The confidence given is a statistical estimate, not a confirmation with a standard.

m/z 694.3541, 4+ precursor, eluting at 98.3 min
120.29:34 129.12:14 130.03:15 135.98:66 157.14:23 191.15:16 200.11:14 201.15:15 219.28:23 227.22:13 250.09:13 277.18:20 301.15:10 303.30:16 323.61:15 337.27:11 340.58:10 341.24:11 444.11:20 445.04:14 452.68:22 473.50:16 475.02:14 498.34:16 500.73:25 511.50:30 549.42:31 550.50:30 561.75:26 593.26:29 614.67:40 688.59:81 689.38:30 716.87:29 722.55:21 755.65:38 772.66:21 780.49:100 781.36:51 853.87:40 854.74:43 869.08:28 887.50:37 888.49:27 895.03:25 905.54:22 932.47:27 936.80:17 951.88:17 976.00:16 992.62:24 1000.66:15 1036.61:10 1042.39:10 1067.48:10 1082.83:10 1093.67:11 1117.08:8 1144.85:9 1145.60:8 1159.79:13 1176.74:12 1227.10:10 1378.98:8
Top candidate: VGMDSTTVNYFALFEVINHSFVRK, near certain, 99%
Modifications: none
Elemental formula: C127H192N32O36S
Mass error: -0.9 ppm
Explained intensity: 36%
Cleavages seen: 10 of 23
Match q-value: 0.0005
Neutral mass: 2773.387 Da
Stretches of unproven order: V1-G2, M3-T7, V8-N9, A12-L13, F14-V16, N18-S20, F21-V22, R23-K24
Annotation:
immonium F 120.29
a(2)+ or y(1)-H2O+ 129.12
y(1)-NH3+ 130.03
immonium Y 135.98
b(2)+ 157.14
y(2)+ 303.30
y(4)+ 549.42
y(11)++ 688.59
y(13)++ 780.49
y(14)++ 853.87
y(7)+ 887.50
b(9)+ 905.54
y(16)++ or b(18)-H2O++ 992.62
y(8)+ 1000.66
y(17)++ 1042.39

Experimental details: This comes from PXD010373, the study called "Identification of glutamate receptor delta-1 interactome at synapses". The sample comes from Mus musculus. The sample: strain: Swiss; material: brain synaptic membrane fraction; time: postnatal day 15; extract: immunoprecipitation, on-bead tryptic digest. Proteins were cut into peptides with trypsin. Mass spectrometer Orbitrap Fusion Lumos, fragmentation HCD. Fragment masses are of low resolution, good to about 0.5 m/z.